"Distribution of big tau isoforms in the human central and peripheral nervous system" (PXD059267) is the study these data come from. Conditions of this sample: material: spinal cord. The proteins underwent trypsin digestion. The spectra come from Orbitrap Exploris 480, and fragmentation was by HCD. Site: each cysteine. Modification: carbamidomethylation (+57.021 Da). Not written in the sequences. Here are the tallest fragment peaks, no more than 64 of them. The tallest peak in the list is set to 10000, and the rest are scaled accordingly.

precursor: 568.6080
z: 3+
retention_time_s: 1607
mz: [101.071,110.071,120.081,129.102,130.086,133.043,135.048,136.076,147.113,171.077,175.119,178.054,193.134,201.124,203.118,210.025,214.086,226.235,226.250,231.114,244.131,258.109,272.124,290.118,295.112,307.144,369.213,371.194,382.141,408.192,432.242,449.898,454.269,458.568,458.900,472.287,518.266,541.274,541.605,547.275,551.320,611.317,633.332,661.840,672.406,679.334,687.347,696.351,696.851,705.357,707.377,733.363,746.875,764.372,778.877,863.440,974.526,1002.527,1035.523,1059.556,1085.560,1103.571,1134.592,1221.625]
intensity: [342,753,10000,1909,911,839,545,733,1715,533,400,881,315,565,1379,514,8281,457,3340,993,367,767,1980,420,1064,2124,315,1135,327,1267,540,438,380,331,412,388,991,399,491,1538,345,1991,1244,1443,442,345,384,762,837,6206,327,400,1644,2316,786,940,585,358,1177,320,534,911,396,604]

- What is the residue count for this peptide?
  Length: 15 residues.

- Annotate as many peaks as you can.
  120.081 immonium F | 705.357 y13²⁺ | 307.144 y2 | 611.317 y11²⁺ | 272.124 int VGD | 129.102 y1-H2O | 147.113 y1 | 746.875 y14-CH4SO²⁺ | 547.275 parent-CH4SO³⁺ | 661.840 y12²⁺ | 408.192 y3 | 1035.523 y9 | 295.112 b2 | 231.114 b2-CH4SO | 518.266 y9²⁺ | 130.086 y1-NH3 | 133.043 immonium C(cam) | 696.851 y13-NH3²⁺ | 778.877 y14²⁺ | 696.351 y13-H2O²⁺ | 1221.625 y11 | 201.124 int SI | 432.242 y7²⁺ | 290.118 y2-NH3 | 1134.592 y10 | 244.131 int SVG | 707.377 y6 | 382.141 b3

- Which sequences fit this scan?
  {"FM[Oxidation]STSVGDRVSITCK": "99%"}

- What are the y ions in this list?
  y1, y2, y3, y6, y7, y9, y10, y11, y12, y13 and y14.

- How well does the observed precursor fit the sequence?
  Theoretical m/z 568.6079; mass error +0.2 ppm.